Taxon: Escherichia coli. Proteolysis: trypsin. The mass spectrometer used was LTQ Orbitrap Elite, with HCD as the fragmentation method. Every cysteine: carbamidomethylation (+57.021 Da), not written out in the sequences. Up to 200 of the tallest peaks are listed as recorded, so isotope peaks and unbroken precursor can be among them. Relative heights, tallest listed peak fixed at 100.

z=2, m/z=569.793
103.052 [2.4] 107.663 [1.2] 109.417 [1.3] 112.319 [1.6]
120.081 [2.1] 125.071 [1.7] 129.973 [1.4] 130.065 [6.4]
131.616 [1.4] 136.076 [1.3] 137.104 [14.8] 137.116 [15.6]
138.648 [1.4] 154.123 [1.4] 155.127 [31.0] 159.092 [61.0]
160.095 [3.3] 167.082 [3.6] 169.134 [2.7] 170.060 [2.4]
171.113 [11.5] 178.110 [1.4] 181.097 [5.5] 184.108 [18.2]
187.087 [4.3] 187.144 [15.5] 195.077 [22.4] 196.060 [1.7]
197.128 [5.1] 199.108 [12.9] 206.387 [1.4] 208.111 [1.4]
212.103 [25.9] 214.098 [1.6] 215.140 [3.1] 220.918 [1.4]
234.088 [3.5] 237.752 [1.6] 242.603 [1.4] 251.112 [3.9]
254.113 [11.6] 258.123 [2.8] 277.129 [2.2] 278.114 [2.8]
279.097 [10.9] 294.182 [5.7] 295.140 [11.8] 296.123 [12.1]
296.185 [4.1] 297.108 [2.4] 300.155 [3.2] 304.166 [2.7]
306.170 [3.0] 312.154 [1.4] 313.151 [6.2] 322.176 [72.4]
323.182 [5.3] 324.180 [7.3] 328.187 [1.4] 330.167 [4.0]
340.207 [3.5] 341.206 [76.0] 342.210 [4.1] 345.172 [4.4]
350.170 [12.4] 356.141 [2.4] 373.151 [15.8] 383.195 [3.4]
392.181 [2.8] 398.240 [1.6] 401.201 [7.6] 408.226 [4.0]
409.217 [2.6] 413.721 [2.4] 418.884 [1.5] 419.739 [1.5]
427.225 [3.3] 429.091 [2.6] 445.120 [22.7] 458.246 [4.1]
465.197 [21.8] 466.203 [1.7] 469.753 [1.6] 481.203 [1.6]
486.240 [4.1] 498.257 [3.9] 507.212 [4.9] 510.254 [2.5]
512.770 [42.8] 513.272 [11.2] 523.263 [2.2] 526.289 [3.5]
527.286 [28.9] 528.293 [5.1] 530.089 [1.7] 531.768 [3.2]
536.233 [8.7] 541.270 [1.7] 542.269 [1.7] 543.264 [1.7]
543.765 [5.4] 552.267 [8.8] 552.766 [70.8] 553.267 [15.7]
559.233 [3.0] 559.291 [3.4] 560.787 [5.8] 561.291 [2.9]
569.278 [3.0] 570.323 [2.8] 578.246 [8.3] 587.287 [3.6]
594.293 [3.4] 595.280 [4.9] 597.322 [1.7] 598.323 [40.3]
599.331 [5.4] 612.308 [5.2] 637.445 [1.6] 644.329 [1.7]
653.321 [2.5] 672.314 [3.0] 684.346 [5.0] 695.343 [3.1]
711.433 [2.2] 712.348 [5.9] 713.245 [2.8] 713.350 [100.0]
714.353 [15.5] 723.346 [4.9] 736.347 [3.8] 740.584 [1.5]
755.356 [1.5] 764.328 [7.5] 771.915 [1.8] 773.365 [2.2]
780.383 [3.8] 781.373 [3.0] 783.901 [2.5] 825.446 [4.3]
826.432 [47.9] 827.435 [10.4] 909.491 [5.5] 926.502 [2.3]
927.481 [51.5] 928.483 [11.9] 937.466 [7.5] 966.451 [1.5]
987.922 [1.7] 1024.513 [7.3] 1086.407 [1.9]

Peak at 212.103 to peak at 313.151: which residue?
The spacing of 101.048 matches threonine (T), whose residue mass is 101.048.

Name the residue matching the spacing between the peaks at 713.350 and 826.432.
A gap of 113.082 fits leucine or isoleucine (L/I), residue mass 113.084.

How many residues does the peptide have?
The peptide has 9 residues.

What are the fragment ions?
m/z 137.116: y1-H2O
m/z 155.127: y1
m/z 159.092: immonium W
m/z 160.095: immonium W M+1
m/z 171.113: internal PT-CO
m/z 181.097: internal PT-H2O
m/z 184.108: a2
m/z 187.144: internal TI-CO
m/z 195.077: b2-NH3
m/z 197.128: internal TI-H2O
m/z 199.108: internal PT
m/z 212.103: b2
m/z 215.140: internal TI
m/z 258.123: internal AW
m/z 295.140: b3-H2O
m/z 296.123: b3-NH3
m/z 300.155: internal IDA
m/z 312.154: internal TID-H2O
m/z 313.151: b3
m/z 324.180: y2-NH3
m/z 330.167: internal TID
m/z 341.206: y2
m/z 342.210: y2 M+1
m/z 373.151: internal DAW
m/z 401.201: internal TIDA
m/z 408.226: b4-H2O
m/z 413.721: y6++
m/z 498.257: internal PTIDA
m/z 510.254: y3-NH3
m/z 512.770: y8++
m/z 513.272: y8++ M+1
m/z 527.286: y3
m/z 528.293: y3 M+1
m/z 559.233: internal DAWW
m/z 560.787: prec-H2O++
m/z 561.291: prec-H2O++ M+1
m/z 594.293: b6-H2O
m/z 598.323: y4
m/z 599.331: y4 M+1
m/z 695.343: y5-H2O
m/z 713.350: y5
m/z 714.353: y5 M+1
m/z 826.432: y6
m/z 827.435: y6 M+1
m/z 927.481: y7
m/z 928.483: y7 M+1
m/z 966.451: b8-H2O

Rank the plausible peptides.
NPTIDAWWK(+8.01), probability 0.99

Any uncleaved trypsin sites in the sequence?
The peptide contains none.

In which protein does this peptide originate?
Enterobactin synthase component B (entB, P0ADI5), residues 270 to 278.

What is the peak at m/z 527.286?
That's y3 at m/z 527.286, in other words the last 3 residues (WWK), charge 1+.